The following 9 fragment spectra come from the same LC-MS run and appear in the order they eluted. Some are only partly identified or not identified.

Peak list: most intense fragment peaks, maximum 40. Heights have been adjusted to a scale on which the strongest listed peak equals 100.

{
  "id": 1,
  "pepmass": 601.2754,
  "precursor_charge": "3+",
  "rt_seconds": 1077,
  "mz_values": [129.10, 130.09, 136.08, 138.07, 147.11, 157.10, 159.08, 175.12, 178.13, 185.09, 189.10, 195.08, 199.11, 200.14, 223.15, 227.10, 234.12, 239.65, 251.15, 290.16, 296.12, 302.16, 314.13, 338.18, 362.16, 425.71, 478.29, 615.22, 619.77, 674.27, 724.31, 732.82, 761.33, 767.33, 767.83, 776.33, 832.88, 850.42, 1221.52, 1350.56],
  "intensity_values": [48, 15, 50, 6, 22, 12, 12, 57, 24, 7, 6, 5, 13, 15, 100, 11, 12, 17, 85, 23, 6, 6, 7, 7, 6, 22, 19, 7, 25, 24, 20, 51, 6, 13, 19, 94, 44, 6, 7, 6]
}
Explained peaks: [(175.12, "y1 +R"), (478.29, "y3 +FR"), (239.65, "y3^2+"), (850.42, "y6 +EQD"), (425.71, "y6^2+"), (619.77, "y9^2+ +SED[+57.0215]"), (732.82, "y11^2+ +PE"), (776.33, "y12^2+ +S"), (832.88, "y13^2+ +L"), (251.15, "b2 +HL"), (338.18, "b3 +S"), (1221.52, "y9-17"), (1350.56, "y10-17"), (724.31, "y11-17^2+"), (767.33, "y12-18^2+"), (767.83, "y12-17^2+"), (223.15, "a2"), (157.10, "int SP-28"), (185.09, "int SP"), (199.11, "int PE-28"), (227.10, "int PE"), (296.12, "int SPE-18"), (314.13, "int SPE"), (615.22, "int PESED[+57.0215]")]
Candidates, best first:
  HLSPESED[+57.0215]EQDFRR	35%
  HLSPESE[+57.0215]DEQDFRR	35%

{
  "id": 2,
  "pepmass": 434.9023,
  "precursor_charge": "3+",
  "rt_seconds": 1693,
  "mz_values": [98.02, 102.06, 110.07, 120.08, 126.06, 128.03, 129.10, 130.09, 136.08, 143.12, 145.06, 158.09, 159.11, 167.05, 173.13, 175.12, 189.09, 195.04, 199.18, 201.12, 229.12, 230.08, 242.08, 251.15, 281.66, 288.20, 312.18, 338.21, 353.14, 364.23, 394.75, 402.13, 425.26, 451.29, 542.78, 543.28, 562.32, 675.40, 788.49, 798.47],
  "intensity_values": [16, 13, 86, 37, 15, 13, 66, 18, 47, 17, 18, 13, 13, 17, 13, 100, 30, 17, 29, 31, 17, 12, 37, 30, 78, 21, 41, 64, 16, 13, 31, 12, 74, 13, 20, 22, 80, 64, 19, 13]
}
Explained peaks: [(175.12, "y1 +R"), (312.18, "y2 +H"), (425.26, "y3 +L"), (562.32, "y4 +H"), (281.66, "y4^2+"), (675.40, "y5 +L"), (338.21, "y5^2+"), (788.49, "y6 +I"), (394.75, "y6^2+"), (451.29, "y7^2+ +L"), (230.08, "b2 +DN"), (402.13, "b3 +D[+57.0215]"), (158.09, "y1-17"), (251.15, "int LH"), (364.23, "int ILH"), (110.07, "Imm-H")]
Candidates, best first:
  DND[+57.0215]LILHLHR	45%
  [+57.0215]-DNDLILHLHR	25%

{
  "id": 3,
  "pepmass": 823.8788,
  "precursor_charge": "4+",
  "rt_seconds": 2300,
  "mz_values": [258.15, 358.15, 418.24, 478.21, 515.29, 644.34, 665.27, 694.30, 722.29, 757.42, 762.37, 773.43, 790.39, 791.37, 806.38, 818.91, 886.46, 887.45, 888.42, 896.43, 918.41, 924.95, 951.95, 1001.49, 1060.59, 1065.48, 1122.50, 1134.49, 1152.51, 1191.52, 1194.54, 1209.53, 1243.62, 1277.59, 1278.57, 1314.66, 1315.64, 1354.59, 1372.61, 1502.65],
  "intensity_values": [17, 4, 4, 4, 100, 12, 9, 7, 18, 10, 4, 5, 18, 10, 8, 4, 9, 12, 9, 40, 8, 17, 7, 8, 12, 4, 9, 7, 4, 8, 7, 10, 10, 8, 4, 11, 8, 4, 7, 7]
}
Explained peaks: [(418.24, "y4"), (515.29, "y5 +P"), (258.15, "y5^2+"), (644.34, "y6 +E"), (757.42, "y7 +L"), (886.46, "y8 +E"), (1001.49, "y9 +D"), (1243.62, "y11 +NK"), (1314.66, "y12 +A"), (790.39, "y15^2+ +GAH"), (896.43, "y17^2+ +PD"), (722.29, "b5"), (918.41, "b7 +PV"), (1122.50, "b9 +GF"), (1209.53, "b10 +S"), (951.95, "y18-18^2+"), (1277.59, "y24-17^2+"), (1191.52, "b10-18"), (1354.59, "b11-18"), (694.30, "a5"), (358.15, "int YH[+57.0215]"), (478.21, "int PDGAH")]
Candidates, best first:
  SNYYH[+57.0215]PVGFSYEPDGAHANKDELEPGVSR	40%
  [+57.0215]-SNYYHPVGFSYEPDGAHANKDELEPGVSR	30%

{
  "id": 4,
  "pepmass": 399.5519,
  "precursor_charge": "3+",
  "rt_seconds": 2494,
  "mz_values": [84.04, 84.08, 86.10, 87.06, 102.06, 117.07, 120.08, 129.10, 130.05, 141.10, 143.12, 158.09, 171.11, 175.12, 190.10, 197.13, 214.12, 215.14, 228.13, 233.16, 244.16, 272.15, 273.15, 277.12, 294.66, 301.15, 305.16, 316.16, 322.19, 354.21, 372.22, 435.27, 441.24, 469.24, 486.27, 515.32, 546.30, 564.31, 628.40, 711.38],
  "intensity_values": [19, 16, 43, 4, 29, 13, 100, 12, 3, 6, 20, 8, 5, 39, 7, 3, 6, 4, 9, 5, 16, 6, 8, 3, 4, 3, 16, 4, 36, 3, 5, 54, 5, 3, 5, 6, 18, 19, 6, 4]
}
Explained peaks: [(175.12, "y1 +R"), (322.19, "y2 +F"), (435.27, "y3 +I"), (564.31, "y4 +E"), (711.38, "y5 +F"), (273.15, "b2 +[+57.0215]-SK"), (372.22, "b3 +V"), (486.27, "b4 +N"), (158.09, "y1-17"), (305.16, "y2-17"), (546.30, "y4-18"), (354.21, "b3-18"), (469.24, "b4-17"), (117.07, "a1"), (214.12, "int VN"), (277.12, "int FE"), (84.04, "Imm-E-18"), (84.08, "Imm-K-17"), (86.10, "Imm-L/I"), (87.06, "Imm-N"), (102.06, "Imm-E"), (120.08, "Imm-F")]
Candidates, best first:
  [+57.0215]-SKVNFEIFR	70%

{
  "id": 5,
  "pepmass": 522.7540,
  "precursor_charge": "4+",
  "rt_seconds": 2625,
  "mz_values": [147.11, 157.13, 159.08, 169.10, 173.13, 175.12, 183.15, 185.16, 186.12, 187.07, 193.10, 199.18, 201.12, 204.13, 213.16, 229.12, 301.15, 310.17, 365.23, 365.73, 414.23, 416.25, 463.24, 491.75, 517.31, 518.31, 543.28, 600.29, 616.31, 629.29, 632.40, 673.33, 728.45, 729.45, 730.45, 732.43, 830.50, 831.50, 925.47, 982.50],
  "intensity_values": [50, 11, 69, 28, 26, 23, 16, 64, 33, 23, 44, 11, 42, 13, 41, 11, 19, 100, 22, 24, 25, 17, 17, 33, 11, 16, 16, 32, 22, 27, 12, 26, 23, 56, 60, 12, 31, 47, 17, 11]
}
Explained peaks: [(147.11, "y1 +K"), (310.17, "y2 +Y"), (629.29, "y5 +GFD"), (925.47, "y8 +PAK"), (463.24, "y8^2+"), (187.07, "b2 +DA"), (600.29, "b5 +IKD[+57.0215]"), (159.08, "a2"), (414.23, "int IKD[+57.0215]"), (616.31, "int PAKGFD")]
Candidates, best first:
  DAIKD[+57.0215]IGYDDPAKGFDYK	10%
  DAIKDIGYD[+57.0215]DPAKGFDYK	10%
  DAIKDIGYDD[+57.0215]PAKGFDYK	10%
  [+57.0215]-DAIKDIGYDDPAKGFDYK	5%

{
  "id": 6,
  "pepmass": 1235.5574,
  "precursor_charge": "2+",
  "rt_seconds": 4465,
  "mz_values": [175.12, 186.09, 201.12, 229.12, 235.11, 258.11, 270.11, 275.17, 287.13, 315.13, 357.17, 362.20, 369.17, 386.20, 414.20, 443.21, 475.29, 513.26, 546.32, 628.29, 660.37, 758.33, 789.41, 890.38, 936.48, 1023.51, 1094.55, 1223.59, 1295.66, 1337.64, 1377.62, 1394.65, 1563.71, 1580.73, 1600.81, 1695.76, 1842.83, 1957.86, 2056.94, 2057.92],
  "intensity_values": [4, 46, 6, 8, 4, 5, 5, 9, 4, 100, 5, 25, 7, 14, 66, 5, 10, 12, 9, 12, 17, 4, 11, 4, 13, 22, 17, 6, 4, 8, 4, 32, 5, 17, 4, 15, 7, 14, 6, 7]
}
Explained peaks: [(275.17, "y3 +GAK"), (362.20, "y4 +S"), (475.29, "y5 +L"), (546.32, "y6 +A"), (660.37, "y7 +N"), (789.41, "y8 +E"), (936.48, "y9 +F"), (1023.51, "y10 +S"), (1094.55, "y11 +A"), (1223.59, "y12 +E"), (1337.64, "y13 +N"), (1394.65, "y14 +G"), (1580.73, "y15 +W"), (1695.76, "y16 +D"), (1842.83, "y17 +F"), (1957.86, "y18 +D"), (2056.94, "y19 +V"), (186.09, "b2 +[+57.0215]-GA"), (315.13, "b3 +E"), (414.20, "b4 +V"), (513.26, "b5 +V"), (628.29, "b6 +D"), (890.38, "b8 +FD"), (201.12, "y2-17"), (1377.62, "y14-17"), (1563.71, "y15-17"), (287.13, "a3"), (386.20, "a4"), (229.12, "int EV"), (235.11, "int SF"), (443.21, "int EVVD")]
Candidates, best first:
  [+57.0215]-GAEVVDFDWGNEASFENALSGAK	75%

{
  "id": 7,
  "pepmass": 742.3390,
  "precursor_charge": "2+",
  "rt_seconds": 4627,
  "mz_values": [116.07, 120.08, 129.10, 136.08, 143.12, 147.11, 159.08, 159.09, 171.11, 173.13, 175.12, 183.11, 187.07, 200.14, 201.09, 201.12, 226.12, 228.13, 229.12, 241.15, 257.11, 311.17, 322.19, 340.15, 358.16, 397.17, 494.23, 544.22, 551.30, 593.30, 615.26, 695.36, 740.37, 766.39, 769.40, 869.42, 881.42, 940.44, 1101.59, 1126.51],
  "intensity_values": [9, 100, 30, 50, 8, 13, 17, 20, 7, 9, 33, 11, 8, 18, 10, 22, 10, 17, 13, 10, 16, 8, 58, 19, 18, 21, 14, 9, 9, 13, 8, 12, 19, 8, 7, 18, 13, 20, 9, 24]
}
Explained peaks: [(175.12, "y1 +R"), (322.19, "y2 +F"), (494.23, "y4 +GD"), (593.30, "y5 +V"), (740.37, "y6 +F"), (869.42, "y7 +E"), (940.44, "y8 +A"), (1126.51, "y10 +GE"), (257.11, "b2 +[+27.9949]-DL"), (358.16, "b3 +T"), (544.22, "b5 +GE"), (615.26, "b6 +A"), (340.15, "b3-18"), (397.17, "b4-18"), (229.12, "a2"), (159.08, "int TG"), (187.07, "int GE"), (201.09, "int EA"), (120.08, "Imm-F")]
Candidates, best first:
  [+27.9949]-DLTGEAEFVGDFR	85%
Stretches of unproven order: D1-L2, G4-E5, G10-D11

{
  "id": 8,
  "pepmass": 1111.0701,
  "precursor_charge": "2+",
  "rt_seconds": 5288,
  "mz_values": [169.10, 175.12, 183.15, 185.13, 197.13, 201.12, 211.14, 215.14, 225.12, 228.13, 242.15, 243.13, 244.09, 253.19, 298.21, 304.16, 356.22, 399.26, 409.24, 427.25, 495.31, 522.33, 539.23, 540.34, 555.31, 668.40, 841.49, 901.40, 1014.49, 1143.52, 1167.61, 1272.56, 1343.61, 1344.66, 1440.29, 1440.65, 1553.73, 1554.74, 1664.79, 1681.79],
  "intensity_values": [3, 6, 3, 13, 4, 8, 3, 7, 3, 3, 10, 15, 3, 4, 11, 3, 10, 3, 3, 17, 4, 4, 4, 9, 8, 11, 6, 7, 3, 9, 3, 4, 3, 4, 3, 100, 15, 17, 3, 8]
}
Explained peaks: none
Candidates, best first: none found

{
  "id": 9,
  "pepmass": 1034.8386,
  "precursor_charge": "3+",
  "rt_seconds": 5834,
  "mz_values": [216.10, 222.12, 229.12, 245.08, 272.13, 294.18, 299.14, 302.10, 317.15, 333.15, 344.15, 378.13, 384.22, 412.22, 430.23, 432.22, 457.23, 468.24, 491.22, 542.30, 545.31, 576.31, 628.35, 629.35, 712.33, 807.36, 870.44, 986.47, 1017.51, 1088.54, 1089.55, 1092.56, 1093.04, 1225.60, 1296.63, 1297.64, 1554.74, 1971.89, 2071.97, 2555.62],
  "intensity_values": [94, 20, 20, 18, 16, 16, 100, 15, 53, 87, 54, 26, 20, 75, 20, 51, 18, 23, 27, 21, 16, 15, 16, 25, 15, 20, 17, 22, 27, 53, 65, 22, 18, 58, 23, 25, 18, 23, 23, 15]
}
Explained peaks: [(294.18, "y2 +FK"), (542.30, "y4 +TF"), (870.44, "y7 +AQE"), (1017.51, "y8 +F"), (1088.54, "y9 +A"), (1225.60, "y10 +H"), (1296.63, "y11 +A"), (1554.74, "y13 +EE"), (216.10, "b2 +[+57.0215]-TG"), (317.15, "b3 +T"), (430.23, "b4 +L"), (807.36, "b7 +FDD"), (299.14, "b3-18"), (412.22, "b4-18"), (229.12, "int DI"), (344.15, "int DDI"), (378.13, "int FDD"), (457.23, "int DDII"), (491.22, "int LFDD"), (1089.55, "y9 isotope"), (1297.64, "y11 isotope")]
Candidates, best first:
  [+57.0215]-TGTLFDDIIVTDSLEEAHAFAQETFFK	40%

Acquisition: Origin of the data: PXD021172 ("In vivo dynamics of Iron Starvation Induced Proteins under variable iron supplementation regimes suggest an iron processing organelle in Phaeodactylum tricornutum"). Biological source: Phaeodactylum tricornutum. Recorded for this sample: material: cells. Proteins were cut into peptides with trypsin. MS/MS acquired on Q Exactive Plus.